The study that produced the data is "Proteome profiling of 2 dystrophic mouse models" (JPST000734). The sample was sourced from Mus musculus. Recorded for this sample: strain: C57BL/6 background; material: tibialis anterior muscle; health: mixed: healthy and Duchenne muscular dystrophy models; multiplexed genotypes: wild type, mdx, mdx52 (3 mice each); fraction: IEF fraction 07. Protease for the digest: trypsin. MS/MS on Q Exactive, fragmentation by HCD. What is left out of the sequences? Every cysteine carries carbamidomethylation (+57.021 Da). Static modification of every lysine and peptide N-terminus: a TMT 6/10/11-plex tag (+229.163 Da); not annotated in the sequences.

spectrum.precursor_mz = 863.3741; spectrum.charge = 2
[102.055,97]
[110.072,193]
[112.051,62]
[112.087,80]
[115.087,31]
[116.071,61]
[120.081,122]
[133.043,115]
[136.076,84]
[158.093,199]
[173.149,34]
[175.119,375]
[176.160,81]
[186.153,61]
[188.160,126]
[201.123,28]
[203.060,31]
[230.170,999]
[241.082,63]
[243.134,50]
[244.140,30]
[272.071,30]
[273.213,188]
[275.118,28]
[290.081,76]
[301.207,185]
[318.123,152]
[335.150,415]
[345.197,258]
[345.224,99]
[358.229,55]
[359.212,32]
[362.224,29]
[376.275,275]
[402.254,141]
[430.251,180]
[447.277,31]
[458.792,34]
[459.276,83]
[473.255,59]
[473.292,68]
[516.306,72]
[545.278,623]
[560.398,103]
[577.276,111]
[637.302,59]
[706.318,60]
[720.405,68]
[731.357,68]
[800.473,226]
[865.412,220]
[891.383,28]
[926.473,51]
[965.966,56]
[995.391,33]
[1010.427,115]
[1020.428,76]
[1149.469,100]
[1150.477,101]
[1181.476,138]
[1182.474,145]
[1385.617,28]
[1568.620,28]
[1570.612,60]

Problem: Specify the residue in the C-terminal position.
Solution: R = arginine.

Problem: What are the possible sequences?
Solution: AEDWCEELECR [secure, 99%]

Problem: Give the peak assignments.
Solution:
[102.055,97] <imm E>
[110.072,193] <unknown>
[112.051,62] <unknown>
[112.087,80] <imm R-17>
[115.087,31] <unknown>
[116.071,61] <unknown>
[120.081,122] <unknown>
[133.043,115] <imm C(cam)>
[136.076,84] <unknown>
[158.093,199] <y1-17>
[173.149,34] <unknown>
[175.119,375] <y1>
[176.160,81] <unknown>
[186.153,61] <unknown>
[188.160,126] <unknown>
[201.123,28] <unknown>
[203.060,31] <unknown>
[230.170,999] <cleaved tag>
[241.082,63] <unknown>
[243.134,50] <unknown>
[244.140,30] <unknown>
[272.071,30] <unknown>
[273.213,188] <a1>
[275.118,28] <unknown>
[290.081,76] <unknown>
[301.207,185] <b1>
[318.123,152] <y2-17>
[335.150,415] <y2>
[345.197,258] <unknown>
[345.224,99] <unknown>
[358.229,55] <unknown>
[359.212,32] <unknown>
[362.224,29] <unknown>
[376.275,275] <unknown>
[402.254,141] <a2>
[430.251,180] <b2>
[447.277,31] <unknown>
[458.792,34] <unknown>
[459.276,83] <unknown>
[473.255,59] <unknown>
[473.292,68] <unknown>
[516.306,72] <unknown>
[545.278,623] <b3>
[560.398,103] <unknown>
[577.276,111] <y4>
[637.302,59] <unknown>
[706.318,60] <y5>
[720.405,68] <unknown>
[731.357,68] <b4>
[800.473,226] <unknown>
[865.412,220] <unknown>
[891.383,28] <b5>
[926.473,51] <unknown>
[965.966,56] <unknown>
[995.391,33] <y7>
[1010.427,115] <unknown>
[1020.428,76] <b6>
[1149.469,100] <b7>
[1150.477,101] <b7+i>
[1181.476,138] <y8>
[1182.474,145] <y8+i>
[1385.617,28] <unknown>
[1568.620,28] <unknown>
[1570.612,60] <unknown>

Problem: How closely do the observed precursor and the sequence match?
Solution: A theoretical m/z of 863.3741 puts the error at 0.0 ppm.